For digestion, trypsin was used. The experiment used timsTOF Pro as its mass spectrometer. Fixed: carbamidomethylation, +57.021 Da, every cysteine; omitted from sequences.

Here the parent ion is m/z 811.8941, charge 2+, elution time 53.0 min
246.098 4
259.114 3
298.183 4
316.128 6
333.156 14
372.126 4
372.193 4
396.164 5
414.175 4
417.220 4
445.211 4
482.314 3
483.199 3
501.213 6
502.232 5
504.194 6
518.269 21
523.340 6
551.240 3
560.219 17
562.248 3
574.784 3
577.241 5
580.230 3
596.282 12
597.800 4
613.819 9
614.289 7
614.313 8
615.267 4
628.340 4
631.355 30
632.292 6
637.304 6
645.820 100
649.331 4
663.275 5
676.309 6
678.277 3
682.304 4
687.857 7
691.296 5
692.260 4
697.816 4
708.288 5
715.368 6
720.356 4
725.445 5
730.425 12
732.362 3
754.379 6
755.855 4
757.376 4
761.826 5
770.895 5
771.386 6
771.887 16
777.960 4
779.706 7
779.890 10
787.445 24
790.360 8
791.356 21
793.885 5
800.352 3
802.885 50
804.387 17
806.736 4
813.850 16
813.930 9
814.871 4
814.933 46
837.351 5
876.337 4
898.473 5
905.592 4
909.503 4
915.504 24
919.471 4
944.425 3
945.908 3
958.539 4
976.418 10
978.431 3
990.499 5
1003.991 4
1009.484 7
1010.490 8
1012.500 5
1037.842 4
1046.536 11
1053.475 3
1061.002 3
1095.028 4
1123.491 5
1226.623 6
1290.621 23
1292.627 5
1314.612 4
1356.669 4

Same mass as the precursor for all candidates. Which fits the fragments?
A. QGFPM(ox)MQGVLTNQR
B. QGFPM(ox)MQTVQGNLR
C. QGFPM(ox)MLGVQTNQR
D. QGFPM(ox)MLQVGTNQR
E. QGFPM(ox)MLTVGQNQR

Option: A; peptide: QGFPM(ox)MQGVLTNQR. How many b and y ions match? 12 for A, 8 for B, 9 for C, 9 for D and 8 for E.

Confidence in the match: very high
Peaks accounted for: 417.220: y3; 518.269: y4; 631.355: y5; 730.425: y6; 787.445: y7; 915.504: y8; 1046.536: y9; 1290.621: y11; 645.820: y11²⁺; 333.156: b3; 577.241: b5; 708.288: b6; 898.473: y8-NH3; 613.819: y11-CH4SO²⁺; 637.304: y11-NH3²⁺; 316.128: b3-NH3; 560.219: b5-NH3; 876.337: b8-NH3; 779.890: precursor-CH4SO²⁺; 802.885: precursor-H2O²⁺; 504.194: internal PM(ox)MQ